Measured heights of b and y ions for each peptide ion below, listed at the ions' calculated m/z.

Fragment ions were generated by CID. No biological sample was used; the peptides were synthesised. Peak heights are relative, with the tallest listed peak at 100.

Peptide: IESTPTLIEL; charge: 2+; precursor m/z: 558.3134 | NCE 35
243.134 71 b2
261.145 41 y2
330.166 3 b3
374.229 44 y3
431.214 29 b4
487.313 12 y4
528.266 15 b5
588.360 6 y5
629.314 18 b6
685.413 56 y6
742.398 47 b7
786.461 3 y7
855.482 100 b8
873.493 6 y8
984.525 68 b9

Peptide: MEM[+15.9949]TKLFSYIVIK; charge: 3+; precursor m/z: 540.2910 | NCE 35
261.090 18 b2
361.726 6 y6^2
435.260 29 y7^2
449.214 12 b7^2
472.349 12 y4
491.802 6 y8^2
509.173 12 b4
606.374 18 y10^2
635.413 18 y5
637.268 12 b5
679.891 65 y11^2
680.338 82 b11^2
722.445 41 y6
736.880 12 b12^2
744.413 100 y12^2
750.352 12 b6
869.513 18 y7

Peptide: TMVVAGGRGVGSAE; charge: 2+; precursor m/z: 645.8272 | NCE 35
219.098 11 y2
233.095 12 b2
306.130 4 y3
332.164 22 b3
363.151 28 y4
386.710 3 b8^2
415.221 2 b9^2
431.232 19 b4
462.219 6 y5
464.755 2 b10^2
480.249 12 y11^2
493.266 4 b11^2
502.269 26 b5
519.241 17 y6
529.783 17 y12^2
536.782 9 b12^2
559.291 10 b6
572.301 56 b13^2
595.303 6 y13^2
616.312 4 b7
675.342 5 y7
732.363 21 y8
772.413 22 b8
789.385 95 y9
829.435 8 b9
860.422 61 y10
928.503 100 b10
959.490 43 y11
985.525 17 b11
1058.559 16 y12
1072.557 22 b12
1143.594 8 b13

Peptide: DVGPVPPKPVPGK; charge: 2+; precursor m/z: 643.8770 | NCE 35
204.134 1 y2
301.187 37 y3
369.177 4 b4
410.258 23 y8^2
468.245 19 b5
497.308 7 y5
508.319 10 y10^2
536.829 54 y11^2
542.313 2 b11^2
565.298 1 b6
570.824 3 b12^2
586.364 42 y12^2
625.403 11 y6
722.456 5 y7
790.446 1 b8
819.509 100 y8
918.577 2 y9
986.567 66 b10
1015.630 3 y10
1072.651 4 y11
1140.641 3 b12

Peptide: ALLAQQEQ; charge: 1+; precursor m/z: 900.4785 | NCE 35
298.213 2 b3
369.250 3 b4
404.178 7 y3
497.308 9 b5
532.236 12 y4
603.273 15 y5
625.367 25 b6
716.357 19 y6
754.409 100 b7
829.441 4 y7

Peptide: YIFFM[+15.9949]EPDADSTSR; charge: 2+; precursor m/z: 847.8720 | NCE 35
262.151 1 y2
277.155 7 b2
363.199 2 y3
424.223 14 b3
450.231 27 y4
562.730 8 y10^2
565.258 15 y5
571.292 23 b4
636.295 51 y6
709.798 100 y12^2
718.327 16 b5
751.322 7 y7
766.340 2 y13^2
944.422 3 b7
977.417 62 y9
1059.449 7 b8
1124.452 51 y10
1130.486 10 b9
1245.513 10 b10
1271.521 38 y11
1332.545 3 b11
1418.589 26 y12
1433.593 1 b12
1520.625 3 b13